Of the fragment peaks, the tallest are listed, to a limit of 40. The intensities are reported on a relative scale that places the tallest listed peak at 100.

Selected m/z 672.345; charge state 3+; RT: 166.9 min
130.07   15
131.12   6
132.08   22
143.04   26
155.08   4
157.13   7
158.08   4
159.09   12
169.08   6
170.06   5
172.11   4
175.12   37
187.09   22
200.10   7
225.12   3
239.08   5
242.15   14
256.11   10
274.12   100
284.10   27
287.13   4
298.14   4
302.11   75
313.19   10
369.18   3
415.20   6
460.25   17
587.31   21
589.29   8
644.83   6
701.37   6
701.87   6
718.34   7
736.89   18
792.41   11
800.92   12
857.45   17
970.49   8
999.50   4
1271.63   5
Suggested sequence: DWLQAIDSVIREEGVER
Confidence: almost certain
Formula: C87H139N25O30; Theoretical neutral mass: 2014.0120 Da; Matched intensity: 75%; Backbone bonds with an ion: 10 of 16; Protein match: Pyruvate dehydrogenase E1 component (aceE, B4F0Y8); Position in protein: 16-32; Protein's organism: Proteus mirabilis; Neutral mass: 2014.013 Da; Order not shown by the fragments: D1-W2, S8-R11, G14-E16
Assigned peaks:
- 159.09: imm W
- 172.11: internal QA-CO
- 175.12: y1
- 200.10: internal QA
- 242.15: internal LQ
- 274.12: a2
- 284.10: b2-H2O
- 287.13: y2-NH3
- 302.11: b2
- 313.19: internal LQA
- 415.20: b3
- 460.25: y4
- 587.31: y10^2+
- 589.29: y5
- 644.83: y11^2+
- 701.37: y12^2+
- 701.87: y12^2+ M+1
- 718.34: y6
- 736.89: y13^2+
- 792.41: y14-NH3^2+
- 800.92: y14^2+
- 857.45: y15^2+
- 970.49: y8-NH3
- 1271.63: y11-NH3

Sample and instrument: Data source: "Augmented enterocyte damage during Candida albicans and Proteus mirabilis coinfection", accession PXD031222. Species listed for the study: Candida albicans and Proteus mirabilis HI4320. The sample: strain: HI4320; medium: KBM cell culture medium; treatment: none (unconditioned medium); time: 5 h. Peptides were generated by digestion with trypsin. Data acquired on Q Exactive HF.